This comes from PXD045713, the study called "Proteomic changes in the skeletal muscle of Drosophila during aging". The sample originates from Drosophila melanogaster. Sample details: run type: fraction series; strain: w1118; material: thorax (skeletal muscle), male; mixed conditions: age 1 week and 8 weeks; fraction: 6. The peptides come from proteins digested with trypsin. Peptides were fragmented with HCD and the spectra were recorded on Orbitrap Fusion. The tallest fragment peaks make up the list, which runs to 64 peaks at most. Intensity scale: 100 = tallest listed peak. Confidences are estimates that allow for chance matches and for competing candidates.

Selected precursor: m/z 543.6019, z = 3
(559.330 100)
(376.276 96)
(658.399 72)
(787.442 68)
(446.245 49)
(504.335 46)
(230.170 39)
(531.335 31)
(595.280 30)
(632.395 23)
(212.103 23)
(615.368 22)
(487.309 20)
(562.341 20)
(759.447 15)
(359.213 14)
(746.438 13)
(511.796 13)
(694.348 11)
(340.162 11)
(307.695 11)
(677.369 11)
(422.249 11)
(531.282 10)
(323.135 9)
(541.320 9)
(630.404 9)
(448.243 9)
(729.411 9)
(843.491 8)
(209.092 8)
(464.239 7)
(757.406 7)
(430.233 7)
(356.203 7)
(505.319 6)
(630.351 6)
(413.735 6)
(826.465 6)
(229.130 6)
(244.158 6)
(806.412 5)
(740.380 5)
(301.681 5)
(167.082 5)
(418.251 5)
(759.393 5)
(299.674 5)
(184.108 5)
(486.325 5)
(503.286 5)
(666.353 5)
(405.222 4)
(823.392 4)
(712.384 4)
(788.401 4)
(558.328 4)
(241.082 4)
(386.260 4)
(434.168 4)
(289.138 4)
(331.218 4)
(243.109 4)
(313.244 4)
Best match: (tmt)-MSM(ox)VEEDGEK(tmt)
Match confidence: 90%
Also possible: (tmt)-M(ox)SMVEEDGEK(tmt) 10%
The site of the modification is ambiguous.
Modified residues: a TMT 6/10/11-plex tag on the N-terminus, oxidation on M3 and a TMT 6/10/11-plex tag on K10
Error: -0.0 ppm
Share of listed intensity explained: 30%
Cleavages seen: 8 of 9
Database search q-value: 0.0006
Organism: Drosophila melanogaster
Observed mass: 1627.784 Da
Residues the ladder does not order: M1-S2
What each peak is under the best match:
230.170,cleaved tag
244.158,y2-H2O 2+
376.276,y1
430.233,b2-H2O
448.243,b2
487.309,y2-H2O
505.319,y2
531.282,b3-CH4SO
562.341,y3
595.280,b3
630.351,b4-CH4SO
666.353,a4
677.369,y4
694.348,b4
759.393,b5-CH4SO
788.401,y5-H2O
806.412,y5
823.392,b5
Likely co-fragmented peptide: (tmt)-ESIVEPNQQK(tmt) (3+), giving b2 446.245, y2 504.335, b3 559.330, y3 632.395, b4 658.399, y4 746.438, b5 787.442, y5 843.491